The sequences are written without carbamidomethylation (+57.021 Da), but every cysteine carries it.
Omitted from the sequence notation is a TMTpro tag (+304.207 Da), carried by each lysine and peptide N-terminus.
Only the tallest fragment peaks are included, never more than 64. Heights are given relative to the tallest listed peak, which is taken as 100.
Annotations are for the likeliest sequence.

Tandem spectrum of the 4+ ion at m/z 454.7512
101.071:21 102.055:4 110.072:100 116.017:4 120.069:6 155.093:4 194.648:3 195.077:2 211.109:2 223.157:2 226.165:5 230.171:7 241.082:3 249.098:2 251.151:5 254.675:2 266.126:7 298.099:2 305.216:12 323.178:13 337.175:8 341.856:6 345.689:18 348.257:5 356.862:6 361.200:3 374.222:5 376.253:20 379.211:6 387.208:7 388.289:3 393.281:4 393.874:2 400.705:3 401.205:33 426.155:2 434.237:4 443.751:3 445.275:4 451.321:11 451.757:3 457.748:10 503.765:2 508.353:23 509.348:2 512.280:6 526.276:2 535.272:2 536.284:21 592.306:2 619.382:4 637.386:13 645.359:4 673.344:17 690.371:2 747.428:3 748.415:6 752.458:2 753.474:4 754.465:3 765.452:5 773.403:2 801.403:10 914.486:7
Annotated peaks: 451.32 [y1 +K]; 226.17 [y1 2+]; 254.68 [y2 2+ +G]; 637.39 [y3 +E]; 765.45 [y4 +Q]; 451.76 [y5 2+ +H]; 376.25 [b1 +A]; 536.28 [b2 +C]; 673.34 [b3 +H]; 337.18 [b3 2+]; 801.40 [b4 +Q]; 401.21 [b4 2+]; 914.49 [b5 +L]; 457.75 [b5 2+]; 526.28 [b6 2+ +H]; 393.87 [b7 3+ +Q]; 619.38 [y3-H2O]; 747.43 [y4-H2O]; 748.42 [y4-NH3]; 374.22 [y4-H2O 2+]; 348.26 [a1]; 773.40 [a4]; 223.16 [LH-CO internal]; 251.15 [LH internal]; 266.13 [HQ internal]; 298.10 [CH internal]; 379.21 [HQL internal]; 426.16 [CHQ internal]; 101.07 [Imm-Q]; 102.06 [Imm-E]; 110.07 [Imm-H]; 305.22 [intact tag]
Assignment: ACHQLHQEGK
Conf.: 99%
Lower-ranked matches: none
Molecular formula: C65[13C]14H128N20[15N]4O22S
Monoisotopic mass: 1814.9707 Da
Mass error: +2.8 ppm
Share of listed intensity explained: 69%
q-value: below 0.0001
Protein: Aflatoxin B1 aldehyde reductase member 2 (Akr7a2, Q8CG76)
Protein's organism: Mus musculus
Order not shown by the fragments: none

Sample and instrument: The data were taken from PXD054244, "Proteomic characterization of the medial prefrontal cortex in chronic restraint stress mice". Origin (species): Mus musculus. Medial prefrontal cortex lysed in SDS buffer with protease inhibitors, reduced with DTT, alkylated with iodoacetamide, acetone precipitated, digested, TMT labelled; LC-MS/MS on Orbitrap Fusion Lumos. The sample: material: medial prefrontal cortex. The protein sample was treated with trypsin for digestion. Instrument of acquisition: Orbitrap Fusion Lumos.